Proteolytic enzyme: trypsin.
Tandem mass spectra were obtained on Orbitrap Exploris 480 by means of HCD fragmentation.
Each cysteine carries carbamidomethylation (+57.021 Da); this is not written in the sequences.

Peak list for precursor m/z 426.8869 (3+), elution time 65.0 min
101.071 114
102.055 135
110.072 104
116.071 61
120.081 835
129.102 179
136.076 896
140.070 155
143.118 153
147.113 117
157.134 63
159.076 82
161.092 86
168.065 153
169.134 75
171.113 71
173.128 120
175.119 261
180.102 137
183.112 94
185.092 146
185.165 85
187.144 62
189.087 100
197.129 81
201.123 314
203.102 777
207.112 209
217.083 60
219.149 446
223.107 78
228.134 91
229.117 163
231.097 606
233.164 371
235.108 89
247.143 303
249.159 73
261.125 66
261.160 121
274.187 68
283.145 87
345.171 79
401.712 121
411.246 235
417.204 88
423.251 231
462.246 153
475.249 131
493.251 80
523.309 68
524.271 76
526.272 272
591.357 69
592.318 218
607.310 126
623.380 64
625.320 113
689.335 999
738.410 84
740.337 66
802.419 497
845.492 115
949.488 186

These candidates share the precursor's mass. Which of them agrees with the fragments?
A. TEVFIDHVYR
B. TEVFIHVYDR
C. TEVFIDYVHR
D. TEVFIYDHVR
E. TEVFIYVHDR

Answer D: TEVFIYDHVR. Matches among the b and y ions: 8 for A, 8 for B, 9 for C, 11 for D and 9 for E.

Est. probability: 0.99
Peaks accounted for: imm. E (102.055); imm. H (110.072); imm. F (120.081); imm. Y (136.076); y1 (175.119); int. EV-28 (201.123); a2 (203.102); int. VF-28 (219.149); int. EV (229.117); b2 (231.097); int. FI-28 (233.164); int. VF (247.143); int. FI (261.160); y2 (274.187); y5^2 (345.171); y6^2 (401.712); y3 (411.246); y7^2 (475.249); y4 (526.272); y5 (689.335); y6 (802.419); y7 (949.488)